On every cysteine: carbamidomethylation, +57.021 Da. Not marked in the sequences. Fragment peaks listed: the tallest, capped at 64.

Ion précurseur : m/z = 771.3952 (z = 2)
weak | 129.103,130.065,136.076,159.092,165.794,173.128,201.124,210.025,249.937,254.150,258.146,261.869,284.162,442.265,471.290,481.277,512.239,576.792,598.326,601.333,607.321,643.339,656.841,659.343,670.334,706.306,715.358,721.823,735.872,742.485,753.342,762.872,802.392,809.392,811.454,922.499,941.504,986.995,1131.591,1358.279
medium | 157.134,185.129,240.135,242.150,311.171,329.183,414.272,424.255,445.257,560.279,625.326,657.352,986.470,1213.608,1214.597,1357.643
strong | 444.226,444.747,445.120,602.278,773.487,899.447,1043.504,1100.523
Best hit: ALGSLGGSPSLPDQDK (confidence 0.99)
PTMs: none
Elemental formula: C65H108N18O25
Precursor mass error: +1.7 ppm
Matched intensity: 62%
Bonds covered: 11 of 15
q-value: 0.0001
Source protein: A-kinase anchor protein 12 (Akap12, Q5QD51)
Location: 1345-1360
Species: Rattus norvegicus
Precursor neutral mass: 1540.776 Da
Residues whose order the peaks leave open: P12-K16
What each peak is: y1-H2O (129.103); a2 (157.134); internal SL-CO (173.128); b2 (185.129); internal SL (201.124); internal LGS-H2O (240.135); b3 (242.150); internal LGS (258.146); b4-H2O (311.171); b4 (329.183); a5 (414.272); b5-H2O (424.255); b5 (442.265); b6-H2O (481.277); y5 (602.278); b8-H2O (625.326); b8 (643.339); y14-H2O++ (670.334); y6 (715.358); y15++ (735.872); parent-NH3++ (762.872); y7 (802.392); y8 (899.447); b11-H2O (922.499); y9 (986.470); y10 (1043.504); y11 (1100.523); y12 (1213.608); y14 (1357.643)

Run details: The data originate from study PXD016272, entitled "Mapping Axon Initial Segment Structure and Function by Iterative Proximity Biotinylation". Source organism: Rattus norvegicus. The sample: strain: Sprague-Dawley; material: primary hippocampal neurons; extract: streptavidin pull-down of biotinylated proteins. The protease here was trypsin. The fragmentation method was HCD.